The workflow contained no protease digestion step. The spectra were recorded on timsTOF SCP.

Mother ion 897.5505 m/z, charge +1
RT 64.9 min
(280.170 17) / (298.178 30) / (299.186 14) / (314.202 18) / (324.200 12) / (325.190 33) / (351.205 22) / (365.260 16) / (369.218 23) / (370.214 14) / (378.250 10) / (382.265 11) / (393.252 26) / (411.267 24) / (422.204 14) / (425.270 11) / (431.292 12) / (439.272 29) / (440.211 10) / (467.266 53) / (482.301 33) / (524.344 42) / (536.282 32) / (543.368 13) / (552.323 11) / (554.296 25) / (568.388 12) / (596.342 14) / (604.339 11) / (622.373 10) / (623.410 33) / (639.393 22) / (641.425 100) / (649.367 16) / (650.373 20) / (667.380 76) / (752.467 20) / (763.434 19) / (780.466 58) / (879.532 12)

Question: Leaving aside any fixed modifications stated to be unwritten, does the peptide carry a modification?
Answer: No modifications to list.

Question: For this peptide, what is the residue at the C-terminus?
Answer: Valine, i.e. V.

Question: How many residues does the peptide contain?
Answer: A total of 9 residues.

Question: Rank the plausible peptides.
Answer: GQAPLSLLV
Confidence: very high, 99%
Other contenders: none in contention

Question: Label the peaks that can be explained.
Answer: y4 431.292; y6 641.425; b5 467.266; b6 554.296; b7 667.380; b8 780.466; y6-18 623.410; b6-18 536.282; b7-18 649.367; b8-17 763.434; a5 439.272; a7 639.393; a8 752.467; precursor-18 879.532; int. PLS-18 280.170; int. PLS 298.178; int. APLS 369.218; int. PLSL 411.267; int. PLSLL 524.344; int. PLS isotope 299.186